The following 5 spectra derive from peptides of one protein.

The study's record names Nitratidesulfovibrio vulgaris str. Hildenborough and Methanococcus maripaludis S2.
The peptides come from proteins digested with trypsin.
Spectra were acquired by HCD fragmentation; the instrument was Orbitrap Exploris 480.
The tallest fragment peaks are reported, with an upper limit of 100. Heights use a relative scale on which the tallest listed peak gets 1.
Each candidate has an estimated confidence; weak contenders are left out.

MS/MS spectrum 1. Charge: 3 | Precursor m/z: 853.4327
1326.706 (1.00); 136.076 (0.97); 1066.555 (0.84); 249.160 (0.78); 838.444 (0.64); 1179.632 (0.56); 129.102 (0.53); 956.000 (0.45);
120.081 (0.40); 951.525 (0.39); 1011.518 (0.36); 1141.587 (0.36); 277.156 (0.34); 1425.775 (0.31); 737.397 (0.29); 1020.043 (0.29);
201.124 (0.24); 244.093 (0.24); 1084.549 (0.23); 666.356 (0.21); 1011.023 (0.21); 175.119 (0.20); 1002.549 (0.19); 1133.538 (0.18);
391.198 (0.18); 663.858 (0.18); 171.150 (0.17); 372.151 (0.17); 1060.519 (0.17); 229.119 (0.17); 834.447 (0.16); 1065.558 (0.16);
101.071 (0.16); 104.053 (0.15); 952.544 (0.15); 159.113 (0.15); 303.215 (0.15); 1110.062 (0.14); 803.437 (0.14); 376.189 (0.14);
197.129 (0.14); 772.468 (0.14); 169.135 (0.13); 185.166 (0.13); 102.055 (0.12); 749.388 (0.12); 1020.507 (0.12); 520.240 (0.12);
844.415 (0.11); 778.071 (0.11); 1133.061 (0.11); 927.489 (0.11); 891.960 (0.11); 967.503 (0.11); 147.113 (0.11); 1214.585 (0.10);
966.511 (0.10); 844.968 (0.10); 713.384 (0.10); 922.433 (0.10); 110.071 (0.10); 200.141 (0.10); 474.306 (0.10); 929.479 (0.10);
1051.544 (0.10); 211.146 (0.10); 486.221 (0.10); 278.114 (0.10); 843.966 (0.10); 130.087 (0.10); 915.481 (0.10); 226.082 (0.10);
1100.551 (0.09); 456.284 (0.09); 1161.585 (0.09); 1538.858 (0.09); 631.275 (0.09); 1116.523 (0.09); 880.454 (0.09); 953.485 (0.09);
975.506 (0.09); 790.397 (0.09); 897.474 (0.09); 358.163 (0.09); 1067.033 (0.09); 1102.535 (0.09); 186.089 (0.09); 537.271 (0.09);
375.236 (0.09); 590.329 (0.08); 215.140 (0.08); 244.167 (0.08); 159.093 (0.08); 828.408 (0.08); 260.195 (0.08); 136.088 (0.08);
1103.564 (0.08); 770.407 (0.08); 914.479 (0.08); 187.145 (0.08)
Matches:
1. IYNEQGADELVFLDITASFEKR (prob. 99%)
Labelled peaks: 101.071 immonium Q; 102.055 immonium E; 120.081 immonium F; 136.076 immonium Y; 175.119 y1; 186.089 internal QG; 187.145 internal IT-CO; 197.129 internal IT-H2O; 201.124 internal LD-CO; 215.140 internal IT; 226.082 internal NE-H2O; 229.119 internal LD; 244.093 internal NE; 249.160 a2; 277.156 b2; 278.114 internal YN; 303.215 y2; 358.163 internal DEL; 372.151 internal NEQ; 376.189 internal FLD; 391.198 b3; 520.240 b4; 590.329 y10++; 631.275 b5-NH3; 663.858 y11++; 666.356 y5; 713.384 y12++; 737.397 y6; 834.447 y14++; 838.444 y7; 891.960 y15++; 927.489 y16++; 951.525 y8; 956.000 y17++; 1011.023 y18-H2O++; 1011.518 y18-NH3++; 1066.555 y9; 1084.549 y19++; 1133.061 y20-NH3++; 1179.632 y10; 1326.706 y11; 1425.775 y12; 1538.858 y13

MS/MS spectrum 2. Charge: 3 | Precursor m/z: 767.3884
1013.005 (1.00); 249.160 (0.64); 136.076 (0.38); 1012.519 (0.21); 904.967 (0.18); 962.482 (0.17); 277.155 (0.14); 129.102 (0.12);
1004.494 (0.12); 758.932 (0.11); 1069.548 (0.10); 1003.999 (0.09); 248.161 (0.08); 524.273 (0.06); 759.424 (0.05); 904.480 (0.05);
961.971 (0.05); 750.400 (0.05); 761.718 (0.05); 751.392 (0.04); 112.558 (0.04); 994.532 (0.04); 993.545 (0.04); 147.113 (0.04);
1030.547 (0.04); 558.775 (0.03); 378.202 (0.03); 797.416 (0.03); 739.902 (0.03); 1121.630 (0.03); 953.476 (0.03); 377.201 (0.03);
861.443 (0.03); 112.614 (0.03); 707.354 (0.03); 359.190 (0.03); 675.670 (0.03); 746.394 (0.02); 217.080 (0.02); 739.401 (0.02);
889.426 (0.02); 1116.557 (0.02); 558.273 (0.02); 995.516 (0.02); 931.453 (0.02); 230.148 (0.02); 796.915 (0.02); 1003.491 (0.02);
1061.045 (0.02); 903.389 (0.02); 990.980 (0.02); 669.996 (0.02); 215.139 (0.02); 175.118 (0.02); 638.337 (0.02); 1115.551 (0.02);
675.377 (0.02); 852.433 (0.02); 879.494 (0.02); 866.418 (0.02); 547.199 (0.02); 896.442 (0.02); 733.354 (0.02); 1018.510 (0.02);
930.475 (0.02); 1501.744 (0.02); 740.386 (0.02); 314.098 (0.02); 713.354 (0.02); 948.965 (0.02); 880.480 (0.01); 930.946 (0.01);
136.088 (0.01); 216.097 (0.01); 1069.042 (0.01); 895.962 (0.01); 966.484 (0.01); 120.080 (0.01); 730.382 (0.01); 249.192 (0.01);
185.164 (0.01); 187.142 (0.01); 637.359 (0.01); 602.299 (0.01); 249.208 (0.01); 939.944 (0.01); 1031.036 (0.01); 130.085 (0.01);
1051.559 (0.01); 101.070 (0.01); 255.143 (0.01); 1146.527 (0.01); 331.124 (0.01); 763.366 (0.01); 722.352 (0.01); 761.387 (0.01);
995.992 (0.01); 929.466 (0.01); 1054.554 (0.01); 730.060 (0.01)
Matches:
1. YITDSQDENLKNKNIFETK (prob. 99%)
Labelled peaks: 101.070 immonium Q; 120.080 immonium F; 129.102 y1-H2O; 130.085 y1-NH3; 136.076 immonium Y; 147.113 y1; 187.142 internal IT-CO; 215.139 internal IT; 216.097 internal SQ; 217.080 internal TD; 230.148 y2-H2O; 248.161 y2; 249.160 a2; 277.155 b2; 331.124 internal DSQ; 359.190 y3-H2O; 377.201 y3; 378.202 b3; 524.273 y4; 637.359 y5; 739.401 y12++; 739.902 y12++ isotope; 751.392 y6; 761.387 parent-H2O+++; 761.718 parent-NH3+++; 796.915 y13++; 797.416 y13++ isotope; 852.433 y14-NH3++; 879.494 y7; 895.962 y15-NH3++; 904.480 y15++; 953.476 b16-H2O++; 961.971 y16++; 962.482 b16++; 993.545 y8; 1003.491 y17-H2O++; 1003.999 y17-NH3++; 1004.494 y17-NH3++ isotope; 1012.519 y17++; 1069.042 y18++; 1121.630 y9

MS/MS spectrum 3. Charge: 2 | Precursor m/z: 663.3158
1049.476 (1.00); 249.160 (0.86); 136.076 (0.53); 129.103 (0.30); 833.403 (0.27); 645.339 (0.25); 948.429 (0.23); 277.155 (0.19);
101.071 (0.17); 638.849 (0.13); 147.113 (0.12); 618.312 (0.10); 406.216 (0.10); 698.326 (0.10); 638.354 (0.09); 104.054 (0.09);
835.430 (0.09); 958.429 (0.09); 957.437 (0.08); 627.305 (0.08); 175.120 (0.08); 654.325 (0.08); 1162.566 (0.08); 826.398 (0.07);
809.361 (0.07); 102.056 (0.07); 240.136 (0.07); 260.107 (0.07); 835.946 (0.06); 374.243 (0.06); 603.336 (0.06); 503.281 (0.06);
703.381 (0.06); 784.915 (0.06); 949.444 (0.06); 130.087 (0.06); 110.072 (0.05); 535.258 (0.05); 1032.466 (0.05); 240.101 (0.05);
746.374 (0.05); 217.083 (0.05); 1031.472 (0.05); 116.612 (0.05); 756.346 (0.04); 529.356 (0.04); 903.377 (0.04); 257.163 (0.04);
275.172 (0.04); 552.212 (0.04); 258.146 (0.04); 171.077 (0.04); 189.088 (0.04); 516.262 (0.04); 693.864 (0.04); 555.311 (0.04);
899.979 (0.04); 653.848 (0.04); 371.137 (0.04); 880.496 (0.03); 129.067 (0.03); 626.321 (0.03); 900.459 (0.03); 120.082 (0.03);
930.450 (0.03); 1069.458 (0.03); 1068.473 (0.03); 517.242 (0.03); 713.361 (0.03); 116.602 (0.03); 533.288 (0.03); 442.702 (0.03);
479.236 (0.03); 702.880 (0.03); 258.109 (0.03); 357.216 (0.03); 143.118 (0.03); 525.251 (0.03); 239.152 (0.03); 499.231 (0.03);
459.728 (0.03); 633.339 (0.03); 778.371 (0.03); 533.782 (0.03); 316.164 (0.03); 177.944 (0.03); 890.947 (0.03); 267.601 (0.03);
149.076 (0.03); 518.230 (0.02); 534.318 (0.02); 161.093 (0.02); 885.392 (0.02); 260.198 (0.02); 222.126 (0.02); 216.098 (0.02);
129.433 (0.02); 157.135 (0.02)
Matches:
1. YITDSQDENLK (prob. 99%)
Labelled peaks: 101.071 immonium Q; 102.056 immonium E; 129.103 y1-H2O; 130.087 y1-NH3; 136.076 immonium Y; 147.113 y1; 189.088 internal TD-CO; 216.098 internal SQ; 217.083 internal TD; 249.160 a2; 260.198 y2; 277.155 b2; 357.216 y3-NH3; 374.243 y3; 503.281 y4; 525.251 y9++; 618.312 y5; 746.374 y6; 833.403 y7; 948.429 y8; 1031.472 y9-H2O; 1032.466 y9-NH3; 1049.476 y9; 1162.566 y10

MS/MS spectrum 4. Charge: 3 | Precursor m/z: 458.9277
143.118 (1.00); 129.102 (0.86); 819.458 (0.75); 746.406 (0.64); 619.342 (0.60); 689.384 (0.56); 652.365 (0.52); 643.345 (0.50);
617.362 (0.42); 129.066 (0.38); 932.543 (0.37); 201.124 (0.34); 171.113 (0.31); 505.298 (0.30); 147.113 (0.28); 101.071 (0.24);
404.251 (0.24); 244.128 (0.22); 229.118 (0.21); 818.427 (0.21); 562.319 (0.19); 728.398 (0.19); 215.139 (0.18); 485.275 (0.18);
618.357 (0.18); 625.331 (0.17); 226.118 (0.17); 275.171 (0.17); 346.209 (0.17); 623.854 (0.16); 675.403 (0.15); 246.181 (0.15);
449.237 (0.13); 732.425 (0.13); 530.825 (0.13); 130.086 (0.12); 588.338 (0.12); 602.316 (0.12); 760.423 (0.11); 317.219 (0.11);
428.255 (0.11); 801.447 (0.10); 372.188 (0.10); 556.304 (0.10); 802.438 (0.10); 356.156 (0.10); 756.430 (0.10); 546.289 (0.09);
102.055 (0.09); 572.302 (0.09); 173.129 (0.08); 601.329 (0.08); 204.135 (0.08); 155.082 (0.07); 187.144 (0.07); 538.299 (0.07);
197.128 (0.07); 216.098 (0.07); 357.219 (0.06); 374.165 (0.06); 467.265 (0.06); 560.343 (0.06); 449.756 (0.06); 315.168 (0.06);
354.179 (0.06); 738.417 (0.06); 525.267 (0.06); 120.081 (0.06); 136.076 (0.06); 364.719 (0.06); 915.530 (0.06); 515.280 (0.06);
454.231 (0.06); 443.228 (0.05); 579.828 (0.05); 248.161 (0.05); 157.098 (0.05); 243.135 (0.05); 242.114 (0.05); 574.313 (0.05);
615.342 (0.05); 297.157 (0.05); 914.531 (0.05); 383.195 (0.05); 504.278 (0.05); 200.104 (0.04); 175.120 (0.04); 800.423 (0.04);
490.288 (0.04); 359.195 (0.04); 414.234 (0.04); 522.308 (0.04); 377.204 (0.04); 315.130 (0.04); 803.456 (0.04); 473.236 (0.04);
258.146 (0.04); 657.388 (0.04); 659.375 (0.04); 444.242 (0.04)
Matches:
1. AGADKISINTSAVK (prob. 99%)
Labelled peaks: 101.071 a2; 129.066 b2; 129.102 y1-H2O; 130.086 y1-NH3; 143.118 internal AV-CO; 147.113 y1; 171.113 internal AV; 173.129 internal IS-CO; 200.104 b3; 201.124 internal IS; 216.098 internal NT; 244.128 internal DK; 246.181 y2; 258.146 internal SAV; 315.130 b4; 315.168 internal ADK; 317.219 y3; 359.195 internal TSAV; 372.188 internal GADK; 374.165 internal NTSA; 404.251 y4; 443.228 b5; 505.298 y5; 522.308 y10-NH3++; 530.825 y10++; 538.299 b6-H2O; 556.304 b6; 579.828 y11-NH3++; 588.338 y11++; 601.329 y6-H2O; 602.316 y6-NH3; 615.342 y12-NH3++; 619.342 y6; 623.854 y12++; 625.331 b7-H2O; 643.345 b7; 652.365 y13++; 732.425 y7; 738.417 b8-H2O; 756.430 b8; 801.447 y8-H2O; 802.438 y8-NH3; 819.458 y8; 914.531 y9-H2O; 932.543 y9

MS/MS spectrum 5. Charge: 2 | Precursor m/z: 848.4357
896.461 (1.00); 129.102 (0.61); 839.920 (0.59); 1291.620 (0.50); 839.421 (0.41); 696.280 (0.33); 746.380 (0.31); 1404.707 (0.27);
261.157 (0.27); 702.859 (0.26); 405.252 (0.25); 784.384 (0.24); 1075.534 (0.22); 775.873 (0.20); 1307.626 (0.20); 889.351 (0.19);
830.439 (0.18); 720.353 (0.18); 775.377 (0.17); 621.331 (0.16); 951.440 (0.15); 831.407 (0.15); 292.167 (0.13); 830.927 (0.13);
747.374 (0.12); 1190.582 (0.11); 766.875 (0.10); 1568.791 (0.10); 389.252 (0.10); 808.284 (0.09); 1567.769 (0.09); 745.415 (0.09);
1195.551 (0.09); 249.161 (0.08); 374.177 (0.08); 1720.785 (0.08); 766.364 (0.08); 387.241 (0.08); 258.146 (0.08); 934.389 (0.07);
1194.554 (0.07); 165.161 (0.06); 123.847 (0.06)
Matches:
1. KYITDSQDENLKNK (prob. 99%)
Labelled peaks: 129.102 y1-H2O; 261.157 y2; 292.167 b2; 387.241 b3-H2O; 389.252 y3; 405.252 b3; 621.331 b5; 702.859 y12++; 745.415 y6; 766.364 b13-H2O++; 766.875 b13-NH3++; 775.377 b13++; 775.873 y13-NH3++; 784.384 y13++; 839.421 parent-H2O++; 839.920 parent-NH3++; 951.440 b8; 1075.534 y9; 1190.582 y10; 1194.554 b10; 1195.551 b10 isotope; 1291.620 y11; 1307.626 b11; 1404.707 y12; 1567.769 y13

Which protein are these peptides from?
Imidazole glycerol phosphate synthase subunit HisF (hisF, P62454, Methanococcus maripaludis).

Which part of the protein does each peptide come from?
IYNEQGADELVFLDITASFEKR (38-59), AGADKISINTSAVK (95-108), KYITDSQDENLKNK (134-147), YITDSQDENLK (135-145), YITDSQDENLKNKNIFETK (135-153).

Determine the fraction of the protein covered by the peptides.
Sequence coverage is 21% (56 of 272 residues).